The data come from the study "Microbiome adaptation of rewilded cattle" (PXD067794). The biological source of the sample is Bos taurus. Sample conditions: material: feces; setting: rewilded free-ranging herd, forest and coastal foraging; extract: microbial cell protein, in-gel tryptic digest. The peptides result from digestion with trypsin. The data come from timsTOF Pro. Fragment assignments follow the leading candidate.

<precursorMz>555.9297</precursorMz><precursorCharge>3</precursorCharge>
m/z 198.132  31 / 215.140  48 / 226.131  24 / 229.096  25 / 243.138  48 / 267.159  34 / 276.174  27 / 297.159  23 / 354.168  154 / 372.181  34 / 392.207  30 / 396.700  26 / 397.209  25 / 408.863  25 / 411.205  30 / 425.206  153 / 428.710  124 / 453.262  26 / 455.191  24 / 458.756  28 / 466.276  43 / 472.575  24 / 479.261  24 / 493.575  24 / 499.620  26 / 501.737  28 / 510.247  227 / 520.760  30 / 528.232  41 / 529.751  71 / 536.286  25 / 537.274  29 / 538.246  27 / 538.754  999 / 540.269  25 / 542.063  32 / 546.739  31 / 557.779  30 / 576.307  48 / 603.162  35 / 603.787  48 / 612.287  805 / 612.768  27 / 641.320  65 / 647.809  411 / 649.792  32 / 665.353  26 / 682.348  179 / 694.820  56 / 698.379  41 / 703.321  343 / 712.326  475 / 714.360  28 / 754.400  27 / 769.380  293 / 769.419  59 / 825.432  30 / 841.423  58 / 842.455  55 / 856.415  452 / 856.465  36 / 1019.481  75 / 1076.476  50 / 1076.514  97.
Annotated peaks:
- y3 +YKR, 466.276
- y5 +SE, 682.348
- y6 +S, 769.380
- y7 +S, 856.415
- y7++, 428.710
- y8 +Y, 1019.481
- y8++, 510.247
- y9 +G, 1076.514
- y9++, 538.754
- y10++ +F, 612.287
- y11++ +A, 647.809
- y12++ +E, 712.326
- b2 +EI, 243.138
- b3 +E, 372.181
- y8-NH3++, 501.737
- y9-H2O++, 529.751
- y12-H2O++, 703.321
- b3-H2O, 354.168
- b4-H2O, 425.206
- a2, 215.140
- internal-FGYS, 455.191
Suggested sequence: EIEAFGYSSSEYKR
Conf.: 0.99
Alternatives: none
Modifications: none; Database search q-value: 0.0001; Protein match: Complement component 5 (C5, A0A0F6QMJ3); Residues: 1386-1399; Protein's organism: Bos taurus; Order not shown by the fragments: E1-I2, S10-E11, Y12-R14